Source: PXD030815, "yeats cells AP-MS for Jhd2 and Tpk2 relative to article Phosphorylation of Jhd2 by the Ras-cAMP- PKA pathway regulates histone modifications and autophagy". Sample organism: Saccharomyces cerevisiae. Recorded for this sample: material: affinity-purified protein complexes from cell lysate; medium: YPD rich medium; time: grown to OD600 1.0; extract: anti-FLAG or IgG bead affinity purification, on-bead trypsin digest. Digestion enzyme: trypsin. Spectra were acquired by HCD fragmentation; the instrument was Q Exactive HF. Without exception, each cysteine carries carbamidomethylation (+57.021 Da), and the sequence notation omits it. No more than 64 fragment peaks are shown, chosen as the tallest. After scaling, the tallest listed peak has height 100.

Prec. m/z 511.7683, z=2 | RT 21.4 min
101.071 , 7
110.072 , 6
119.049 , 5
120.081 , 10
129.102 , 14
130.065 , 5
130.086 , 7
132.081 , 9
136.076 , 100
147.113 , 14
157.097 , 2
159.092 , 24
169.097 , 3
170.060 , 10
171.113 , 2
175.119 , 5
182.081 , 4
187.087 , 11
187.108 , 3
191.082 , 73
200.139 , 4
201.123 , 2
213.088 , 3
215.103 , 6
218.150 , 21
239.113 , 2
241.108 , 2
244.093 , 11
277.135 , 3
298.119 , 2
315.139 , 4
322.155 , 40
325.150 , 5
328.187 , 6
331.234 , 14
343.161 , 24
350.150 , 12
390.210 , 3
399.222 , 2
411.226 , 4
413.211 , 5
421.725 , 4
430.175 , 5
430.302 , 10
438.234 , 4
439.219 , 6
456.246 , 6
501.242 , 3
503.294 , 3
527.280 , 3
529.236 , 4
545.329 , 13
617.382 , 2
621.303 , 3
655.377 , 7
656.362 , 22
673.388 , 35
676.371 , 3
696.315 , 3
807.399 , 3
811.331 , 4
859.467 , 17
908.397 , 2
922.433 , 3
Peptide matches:
1. YWQDVIAK (0.99)
PTMs: none; Elemental formula: C49H71N11O13; Theoretical neutral mass: 1021.5233 Da; Intensity explained: 65%; Cleavages seen: 7 of 7; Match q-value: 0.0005; Source protein: Phosphoglycerate mutase 1 (GPM1, P00950); Location: 162-169; Species: Saccharomyces cerevisiae; Precursor neutral mass: 1021.522 Da; Termini: one end was not made by the enzyme; Stretches of unproven order: none
Marked peaks:
101.071	imm(Q)
129.102	y(1)-18
130.086	y(1)-17
136.076	imm(Y)
147.113	y(1)
159.092	imm(W)
187.108	int DV-28
200.139	y(2)-18
201.123	y(2)-17
215.103	int DV
218.150	y(2)
244.093	int QD
322.155	a(2)
328.187	int DVI
331.234	y(3)
343.161	int QDV
350.150	b(2)
399.222	int DVIA
421.725	y(7)-17^2
430.175	int WQD
430.302	y(4)
456.246	int QDVI
545.329	y(5)
655.377	y(6)-18
656.362	y(6)-17
673.388	y(6)
859.467	y(7)